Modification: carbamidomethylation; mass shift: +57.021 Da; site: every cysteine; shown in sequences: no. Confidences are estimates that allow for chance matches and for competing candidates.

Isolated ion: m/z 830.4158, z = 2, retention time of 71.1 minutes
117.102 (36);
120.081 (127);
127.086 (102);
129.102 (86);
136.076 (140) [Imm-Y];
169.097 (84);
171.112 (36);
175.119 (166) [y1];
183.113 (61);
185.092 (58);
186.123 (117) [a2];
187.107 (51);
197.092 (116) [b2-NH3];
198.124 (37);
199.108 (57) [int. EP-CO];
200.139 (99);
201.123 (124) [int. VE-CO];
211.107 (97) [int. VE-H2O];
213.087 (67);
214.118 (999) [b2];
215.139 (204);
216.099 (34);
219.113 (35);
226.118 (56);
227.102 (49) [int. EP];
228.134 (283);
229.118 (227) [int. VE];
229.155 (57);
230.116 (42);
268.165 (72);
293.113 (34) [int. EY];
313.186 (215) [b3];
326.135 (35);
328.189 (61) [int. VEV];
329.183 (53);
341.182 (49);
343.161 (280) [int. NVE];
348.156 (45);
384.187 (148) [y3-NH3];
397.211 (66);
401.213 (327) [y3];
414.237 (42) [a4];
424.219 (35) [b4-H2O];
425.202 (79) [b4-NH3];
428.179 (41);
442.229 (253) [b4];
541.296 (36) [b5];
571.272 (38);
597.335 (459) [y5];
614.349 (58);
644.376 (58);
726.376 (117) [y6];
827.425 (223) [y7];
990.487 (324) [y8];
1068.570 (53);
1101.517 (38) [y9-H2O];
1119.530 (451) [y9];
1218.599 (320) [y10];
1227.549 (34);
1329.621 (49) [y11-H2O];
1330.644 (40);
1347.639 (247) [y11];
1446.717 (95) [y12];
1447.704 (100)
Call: VNVEVEYTEPVPER
ID confidence: firm, 99%
Modifications: none
Monoisotopic mass: 1658.8152 Da
Mass error: +1.1 ppm
Explained intensity: 72%
Cleavages seen: 10 of 13
Protein match: Titin isoform X1 (ttn.2, A0AC58GHF7)
Precursor neutral mass: 1658.817 Da

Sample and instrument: Sample: Danio rerio. The sample was digested using trypsin. For these measurements the instrument was Q Exactive.